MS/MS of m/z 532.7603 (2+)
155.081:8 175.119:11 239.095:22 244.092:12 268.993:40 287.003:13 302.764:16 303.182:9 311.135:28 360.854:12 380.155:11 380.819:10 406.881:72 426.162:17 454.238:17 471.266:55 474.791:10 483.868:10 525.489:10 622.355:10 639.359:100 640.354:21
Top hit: (pyro)-QAQDPAPAQR
Posterior probability: 99%
Other candidates: -
Mods: cyclisation to pyroglutamate on the N-terminus
Elemental formula: C44H69N15O16
Calculated monoisotopic mass: 1063.5047 Da
Bond coverage: 4 of 9
From protein: PWI domain-containing protein (CHLRE_16g678050v5, A0A2K3CV89)
Neutral mass: 1063.506 Da
Order not shown by the fragments: Q1-Q3, P5-A6, P7-Q9
Explained peaks: 155.081: a2, 175.119: y1, 244.092: internal QD, 311.135: b3, 426.162: b4, 454.238: y4-NH3, 471.266: y4, 639.359: y6

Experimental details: The specimen is from Chlamydomonas reinhardtii. Experimental condition: material: cells; extract: N-terminal peptides enriched by strong cation exchange; mix: wild type (light label) and metacaspase mutant (heavy label). Digestion protease: trypsin. Recorded with HCD fragmentation (instrument: Q Exactive HF).